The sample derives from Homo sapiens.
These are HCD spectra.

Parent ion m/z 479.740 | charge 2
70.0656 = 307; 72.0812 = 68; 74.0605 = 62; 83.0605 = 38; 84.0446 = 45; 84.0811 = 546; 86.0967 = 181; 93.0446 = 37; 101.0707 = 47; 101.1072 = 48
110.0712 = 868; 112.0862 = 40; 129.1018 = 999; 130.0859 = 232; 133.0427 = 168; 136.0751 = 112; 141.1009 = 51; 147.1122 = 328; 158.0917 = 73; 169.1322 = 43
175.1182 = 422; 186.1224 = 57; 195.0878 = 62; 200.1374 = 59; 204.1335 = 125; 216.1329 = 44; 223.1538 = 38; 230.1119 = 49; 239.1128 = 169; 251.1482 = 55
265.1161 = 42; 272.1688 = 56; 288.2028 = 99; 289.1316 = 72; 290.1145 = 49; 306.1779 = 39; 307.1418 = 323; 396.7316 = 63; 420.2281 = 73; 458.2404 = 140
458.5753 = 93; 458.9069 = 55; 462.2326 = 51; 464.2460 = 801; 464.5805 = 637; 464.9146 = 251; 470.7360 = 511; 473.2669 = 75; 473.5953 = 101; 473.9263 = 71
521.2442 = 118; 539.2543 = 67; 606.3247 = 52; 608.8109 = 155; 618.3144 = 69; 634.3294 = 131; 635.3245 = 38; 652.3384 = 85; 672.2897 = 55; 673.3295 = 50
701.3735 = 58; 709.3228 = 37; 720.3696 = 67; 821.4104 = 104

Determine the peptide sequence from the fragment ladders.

Since the precursor at m/z 479.740 has charge 2+, its neutral mass is 957.465 Da.

y series (read from the C-terminus; start 19.018, water plus a proton):
y1 147.1122: +128.0944 = K
y2 307.1418: +160.0296 = C(+57.02)
y3 420.2281: +113.0863 = L/I
y(n) 606.3247: +186.0966 = maybe W, or S + V; order not shown
y(n) 720.3696: +114.0449 = N
y(n) 821.4104: +101.0408 = T
Going from the last y ion to the whole peptide (MH+): 137.06 = H

Start at 1.007 (a proton) and follow the b series from the N-terminus:
b2 239.1128: +238.1055 = maybe H + T; order not shown
b(n) 539.2543: +300.1415 = maybe H + Y, or N + W; order not shown
b(n) 652.3384: +113.0841 = L/I
End of the b ladder to MH+ - H2O: 288.12 = maybe C(+57.02) + K; order not shown

Putting the steps together: HTN<186.0966>LC(cam)K. This is not a full sequence. Read L as L or I.

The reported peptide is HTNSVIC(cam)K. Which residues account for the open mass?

SV weighs 186.100, for the gap of 186.0966.
The whole peptide comes to 957.470 Da, against 957.465 measured.

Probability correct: 99%
Explained peaks: 72.0812 imm(V); 74.0605 imm(T); 84.0811 imm(K-NH3); 86.0967 imm(L/I); 101.1072 imm(K); 110.0712 imm(H); 129.1018 y1-H2O; 130.0859 y1-NH3; 133.0427 imm(C(cam)); 147.1122 y1; 239.1128 b2; 289.1316 y2-H2O; 290.1145 y2-NH3; 307.1418 y2; 420.2281 y3; 470.7360 p-H2O++; 521.2442 b5-H2O; 539.2543 b5; 606.3247 y5; 634.3294 b6-H2O; 652.3384 b6; 720.3696 y6; 821.4104 y7